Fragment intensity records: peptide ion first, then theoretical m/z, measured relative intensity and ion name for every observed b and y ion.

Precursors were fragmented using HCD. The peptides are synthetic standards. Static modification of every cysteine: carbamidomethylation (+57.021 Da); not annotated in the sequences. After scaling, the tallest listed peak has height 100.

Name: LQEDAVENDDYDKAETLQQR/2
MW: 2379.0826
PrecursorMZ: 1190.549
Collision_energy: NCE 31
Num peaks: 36
175.119 30 y1
242.150 74 b2
303.178 26 y2
371.193 22 b3
431.236 44 y3
486.219 30 b4
544.320 33 y4
557.257 48 b5
645.368 74 y5
656.325 26 b6
774.410 67 y6
785.368 15 b7
798.368 15 y13²⁺
845.448 100 y7
862.890 26 y14²⁺
899.411 4 b8
912.424 30 y15²⁺
947.943 70 y16²⁺
973.543 93 y8
1005.456 30 y17²⁺
1014.437 7 b9
1069.977 37 y18²⁺
1088.569 41 y9
1129.464 7 b10
1134.007 11 y19²⁺
1251.633 56 y10
1366.660 48 y11
1407.555 7 b12
1481.687 26 y12
1535.650 4 b13
1595.730 59 y13
1606.687 7 b14
1724.772 63 y14
1735.729 7 b15
1823.841 15 y15
1894.878 7 y16

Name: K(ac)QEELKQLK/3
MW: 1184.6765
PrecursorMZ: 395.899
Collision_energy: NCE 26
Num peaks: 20
147.113 33 y1
258.679 7 y4²⁺
260.197 13 y2
299.171 45 b2
315.221 100 y5²⁺
379.742 9 y6²⁺
388.255 28 y3
428.214 30 b3
444.263 49 y7²⁺
463.751 16 b7²⁺
508.293 47 y8²⁺
516.350 44 y4
520.293 8 b8²⁺
557.257 42 b4
629.434 13 y5
670.341 11 b5
758.477 7 y6
798.436 9 b6
887.520 2 y7
926.494 7 b7

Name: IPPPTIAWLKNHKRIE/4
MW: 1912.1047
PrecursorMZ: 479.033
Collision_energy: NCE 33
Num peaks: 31
148.060 4 y1
211.144 11 b2
261.145 1 y2
308.197 1 b3
341.703 5 y5²⁺
346.545 2 y8³⁺
398.725 6 y6²⁺
405.250 1 b4
408.572 4 y9³⁺
417.246 7 y3
432.251 5 y10³⁺
462.772 15 y7²⁺
506.297 16 b5
519.314 28 y8²⁺
535.979 30 y13³⁺
545.341 12 y4
568.330 100 y14³⁺
600.681 14 y15³⁺
612.354 36 y9²⁺
619.381 3 b6
647.873 33 y10²⁺
682.399 11 y5
690.419 2 b7
704.415 12 y11²⁺
754.938 17 y12²⁺
796.442 15 y6
803.465 40 y13²⁺
851.991 8 y14²⁺
924.537 7 y7
1037.621 4 y8
1223.701 2 y9

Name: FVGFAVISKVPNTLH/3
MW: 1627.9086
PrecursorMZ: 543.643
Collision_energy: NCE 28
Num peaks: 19
156.077 20 y1
247.144 21 b2
269.161 3 y2
291.156 2 y5²⁺
304.166 5 b3
448.253 2 y8²⁺
504.795 6 y9²⁺
554.330 7 y10²⁺
581.304 21 y5
589.848 11 y11²⁺
621.340 1 b6
663.382 5 y12²⁺
680.373 7 y6
691.893 100 y13²⁺
741.427 12 y14²⁺
808.468 4 y7
895.500 13 y8
1008.584 10 y9
1107.652 1 y10

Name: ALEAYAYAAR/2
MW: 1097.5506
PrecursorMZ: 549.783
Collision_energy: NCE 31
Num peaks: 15
175.119 8 y1
185.128 83 b2
246.156 7 y2
314.171 46 b3
317.193 24 y3
357.682 6 y6²⁺
385.208 19 b4
480.257 51 y4
548.271 4 b5
551.294 79 y5
619.309 5 b6
714.357 92 y6
785.394 90 y7
914.437 100 y8
1027.521 1 y9

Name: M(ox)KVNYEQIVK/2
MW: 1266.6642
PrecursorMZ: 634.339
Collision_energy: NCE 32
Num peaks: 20
147.113 44 y1
246.181 41 y2
276.138 38 b2
359.265 13 y3
375.206 41 b3
391.181 11 b6²⁺
455.210 16 b7²⁺
487.324 15 y4
489.249 6 b4
511.752 4 b8²⁺
560.822 13 y9²⁺
616.366 19 y5
652.312 7 b5
779.430 18 y6
781.355 14 b6
893.473 94 y7
909.413 36 b7
992.541 100 y8
1022.498 22 b8
1120.636 7 y9

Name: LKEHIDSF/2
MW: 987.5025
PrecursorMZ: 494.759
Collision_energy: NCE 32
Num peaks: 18
166.086 100 y1
242.186 13 b2
253.118 68 y2
254.648 2 b4²⁺
311.190 2 b5²⁺
368.145 6 y3
368.703 34 b6²⁺
371.229 9 b3
412.219 20 b7²⁺
438.217 17 y7²⁺
481.229 4 y4
508.288 48 b4
618.288 16 y5
621.372 22 b5
736.399 30 b6
747.331 25 y6
823.431 19 b7
875.426 41 y7

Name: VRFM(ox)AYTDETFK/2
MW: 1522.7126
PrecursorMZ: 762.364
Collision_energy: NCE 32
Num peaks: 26
147.113 84 y1
256.177 12 b2
294.181 100 y2
392.694 2 b6²⁺
395.229 53 y3
403.245 3 b3
443.218 2 b7²⁺
500.731 8 b8²⁺
524.271 52 y4
550.281 8 b4
565.253 7 b9²⁺
615.777 9 b10²⁺
621.318 11 b5
634.779 3 y10²⁺
639.298 13 y5
740.346 21 y6
784.381 20 b6
885.429 19 b7
903.409 12 y7
974.447 11 y8
1000.456 62 b8
1121.482 2 y9
1129.498 38 b9
1230.546 41 b10
1268.550 6 y10
1377.614 22 b11

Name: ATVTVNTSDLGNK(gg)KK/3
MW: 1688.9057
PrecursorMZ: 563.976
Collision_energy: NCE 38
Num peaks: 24
147.113 28 y1
173.092 74 b2
272.160 3 b3
275.208 20 y2
316.198 2 y4²⁺
344.709 7 y5²⁺
373.208 9 b4
401.251 25 y6²⁺
458.764 10 y7²⁺
502.280 28 y8²⁺
517.346 25 y3
552.804 44 y9²⁺
609.826 93 y10²⁺
631.389 25 y4
659.360 40 y11²⁺
688.410 100 y5
709.884 43 y12²⁺
759.418 11 y13²⁺
801.494 81 y6
916.521 58 y7
1003.553 89 y8
1104.601 54 y9
1218.644 64 y10
1317.712 8 y11

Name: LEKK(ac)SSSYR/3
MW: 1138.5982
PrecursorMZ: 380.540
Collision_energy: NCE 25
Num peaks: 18
175.119 5 y1
213.111 2 y3²⁺
243.134 8 b2
256.627 2 y4²⁺
271.171 4 b4²⁺
314.687 4 b5²⁺
338.182 13 y2
358.203 1 b6²⁺
371.229 2 b3
385.196 5 y6²⁺
425.214 38 y3
449.243 74 y7²⁺
512.246 34 y4
513.764 100 y8²⁺
541.334 3 b4
599.278 39 y5
628.366 2 b5
769.384 30 y6

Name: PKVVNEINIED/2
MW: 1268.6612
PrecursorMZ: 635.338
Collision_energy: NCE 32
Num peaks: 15
134.045 23 y1
226.155 16 b2
263.087 21 y2
325.223 11 b3
334.192 6 b6²⁺
376.171 5 y3
390.734 8 b7²⁺
424.292 14 b4
447.756 34 b8²⁺
504.298 10 b9²⁺
538.335 5 b5
667.377 23 b6
780.461 35 b7
894.504 100 b8
1007.588 41 b9

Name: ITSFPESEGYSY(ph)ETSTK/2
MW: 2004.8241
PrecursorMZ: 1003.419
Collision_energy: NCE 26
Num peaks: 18
215.139 9 b2
248.160 1 y2
302.171 5 b3
335.193 3 y3
436.240 3 y4
449.239 6 b4
779.303 100 y13²⁺
808.312 2 y6
852.837 28 y14²⁺
895.344 11 y7
896.353 9 y15²⁺
946.877 5 y16²⁺
1058.408 6 y8
1115.429 20 y9
1244.472 6 y10
1331.504 13 y11
1460.547 2 y12
1557.599 52 y13

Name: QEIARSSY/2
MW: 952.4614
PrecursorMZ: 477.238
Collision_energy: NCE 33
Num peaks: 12
182.081 32 y1
258.108 10 b2
269.113 7 y2
343.185 1 b6²⁺
348.687 5 y6²⁺
386.701 36 b7²⁺
512.246 26 y4
583.283 100 y5
598.331 2 b5
696.367 99 y6
772.395 2 b7
825.410 19 y7